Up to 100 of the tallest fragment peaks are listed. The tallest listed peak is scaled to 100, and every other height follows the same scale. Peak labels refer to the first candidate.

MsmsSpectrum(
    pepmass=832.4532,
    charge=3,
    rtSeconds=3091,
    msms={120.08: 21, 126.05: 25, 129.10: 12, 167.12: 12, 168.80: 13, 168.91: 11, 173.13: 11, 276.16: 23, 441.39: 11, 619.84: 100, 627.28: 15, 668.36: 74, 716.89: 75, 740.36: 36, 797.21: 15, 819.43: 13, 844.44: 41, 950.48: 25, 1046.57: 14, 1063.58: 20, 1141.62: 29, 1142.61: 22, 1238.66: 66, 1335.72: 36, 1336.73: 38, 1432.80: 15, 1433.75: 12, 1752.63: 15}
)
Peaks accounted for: y2 276.16, y8 844.44, y11 1141.62, y12 1238.66, y12++ 619.84, y13 1335.72, y13++ 668.36, y14 1432.80, y14++ 716.89, y22++ 1142.61, b6 627.28, b7 740.36, b9 950.48, b10 1063.58, b10-NH3 1046.57, b13-H2O 1336.73, b14-H2O 1433.75
Interpretation: NPNATELPLLPPPPSLPTIGAETR
Match probability: 0.90
PTMs: none
Chemical formula: C112H183N29O35
Calculated mass: 2494.3431 Da
Precursor mass error: -2.1 ppm
Share of listed intensity explained: 80%
Backbone bonds with an ion: 10 of 23
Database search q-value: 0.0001
Protein: Histone-lysine N-methyltransferase SETD5 (SETD5, Q9C0A6)
Location: 417-440
Organism: Homo sapiens

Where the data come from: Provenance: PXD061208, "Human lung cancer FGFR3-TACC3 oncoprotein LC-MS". The sample originates from Homo sapiens. Sample conditions: strain: A549; material: cell lysate immunoprecipitate; genotype: FGFR3 overexpression; extract: anti-FLAG immunoprecipitation. The digestion used trypsin. The measurements used Orbitrap Exploris 480 as the mass spectrometer and HCD for fragmentation.